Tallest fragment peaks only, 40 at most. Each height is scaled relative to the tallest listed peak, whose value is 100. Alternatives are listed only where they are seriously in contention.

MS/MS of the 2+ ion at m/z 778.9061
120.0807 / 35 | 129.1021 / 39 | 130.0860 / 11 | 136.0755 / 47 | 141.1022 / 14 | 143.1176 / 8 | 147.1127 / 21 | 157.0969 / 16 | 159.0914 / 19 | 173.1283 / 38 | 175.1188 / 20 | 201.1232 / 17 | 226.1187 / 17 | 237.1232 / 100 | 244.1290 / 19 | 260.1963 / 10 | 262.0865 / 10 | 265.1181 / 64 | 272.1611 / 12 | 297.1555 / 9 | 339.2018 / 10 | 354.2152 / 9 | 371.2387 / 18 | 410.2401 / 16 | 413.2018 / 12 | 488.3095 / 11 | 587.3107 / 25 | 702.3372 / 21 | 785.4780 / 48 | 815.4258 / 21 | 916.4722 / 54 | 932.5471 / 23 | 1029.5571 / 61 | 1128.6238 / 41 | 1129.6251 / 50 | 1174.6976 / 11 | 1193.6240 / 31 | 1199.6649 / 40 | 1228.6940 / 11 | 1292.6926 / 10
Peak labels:
- y1 +K, 147.1127
- y2 +L, 260.1963
- y4 +DI, 488.3095
- y7 +PTV, 785.4780
- y8 +F, 932.5471
- y11 +GGM(ox), 1193.6240
- y12 +V, 1292.6926
- b2 +TY, 265.1181
- y1-H2O, 129.1021
- y1-NH3, 130.0860
- y11-CH4SO, 1129.6251
- y12-CH4SO, 1228.6940
- a2, 237.1232
- int GGM(ox), 262.0865
- int PTVD, 413.2018
- imm. F, 120.0807
- imm. Y, 136.0755
Top candidate: TYVGGM(ox)FPTVDILK 0.99
PTMs: oxidation on M6
Molecular formula: C72H113N15O21S
Calculated mass: 1555.7956 Da
Precursor mass error: +1.3 ppm
Backbone bonds with an ion: 7 of 13
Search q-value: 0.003
Measured neutral mass: 1555.798 Da
Stretches of unproven order: T1-Y2, G4-M6, P8-V10, D11-I12

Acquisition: Enzymatic digestion was performed using trypsin. Precursors were fragmented using HCD; instrument: Q Exactive HF.